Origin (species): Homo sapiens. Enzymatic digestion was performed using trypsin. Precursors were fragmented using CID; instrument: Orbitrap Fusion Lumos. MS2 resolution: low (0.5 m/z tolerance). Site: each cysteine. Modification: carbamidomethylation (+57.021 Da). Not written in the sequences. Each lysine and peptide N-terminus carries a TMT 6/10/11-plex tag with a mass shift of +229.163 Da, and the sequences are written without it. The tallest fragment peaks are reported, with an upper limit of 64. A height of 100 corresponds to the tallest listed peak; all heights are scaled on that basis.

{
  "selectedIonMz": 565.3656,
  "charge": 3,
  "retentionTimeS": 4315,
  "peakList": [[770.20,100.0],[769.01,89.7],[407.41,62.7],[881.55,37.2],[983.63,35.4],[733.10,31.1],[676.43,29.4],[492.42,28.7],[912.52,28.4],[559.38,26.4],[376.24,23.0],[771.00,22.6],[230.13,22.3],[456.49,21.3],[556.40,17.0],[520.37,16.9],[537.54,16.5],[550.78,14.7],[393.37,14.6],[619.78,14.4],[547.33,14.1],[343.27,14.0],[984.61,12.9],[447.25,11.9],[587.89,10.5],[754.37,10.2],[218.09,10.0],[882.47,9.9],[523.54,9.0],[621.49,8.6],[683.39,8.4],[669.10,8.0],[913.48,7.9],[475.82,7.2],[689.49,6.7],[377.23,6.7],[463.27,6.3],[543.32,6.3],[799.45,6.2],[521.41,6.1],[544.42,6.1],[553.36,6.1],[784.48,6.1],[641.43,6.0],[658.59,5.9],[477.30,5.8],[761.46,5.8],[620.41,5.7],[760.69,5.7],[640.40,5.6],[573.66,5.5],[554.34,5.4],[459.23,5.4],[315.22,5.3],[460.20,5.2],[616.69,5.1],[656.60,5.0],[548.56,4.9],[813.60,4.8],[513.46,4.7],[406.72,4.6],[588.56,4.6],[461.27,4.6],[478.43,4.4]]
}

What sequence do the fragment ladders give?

Charge 3+ and m/z 565.3656 put the neutral mass of the precursor at 1693.075 Da.

y ions: C-terminus first, starting mass water plus a proton (19.018):
y1 376.24: +357.22 = K(+229.16)
y2 463.27: +87.03 = S
y3 520.37: +57.10 = G
y4 621.49: +101.12 = T
y5 784.48: +162.99 = Y
y6 881.55: +97.07 = P
Gap between the last y ion and the whole peptide (MH+): 812.53 = residues left unassigned

From the N-terminus, the b series, with one proton (1.007) as its origin:
b1 343.27: +342.26 = L/I with the terminal +229.16
b3 813.60: +470.33 = a mass that would fit K(+229.16) + L/I

That gives L[470.33 Da]PYTGSK; these steps do not settle the rest. L stands for leucine or isoleucine, which have the same mass.

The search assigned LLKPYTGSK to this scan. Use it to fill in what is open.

LK[TMT6plex] weighs 470.342, for the gap of 470.33.
Its calculated mass is 1693.075 Da, and the precursor gives 1693.075.

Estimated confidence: confident
Peak labels: {"376.24": "y1+", "463.27": "y2+", "520.37": "y3+", "621.49": "y4+", "784.48": "y5+", "881.55": "y6+", "619.78": "y7++", "676.43": "y8++", "343.27": "b1+", "813.60": "b3+", "407.41": "b3++", "537.54": "b5++", "587.89": "b6++", "315.22": "a1+", "559.38": "p-H2O+++", "377.23": "y1+ iso1", "521.41": "y3+ iso1", "882.47": "y6+ iso1"}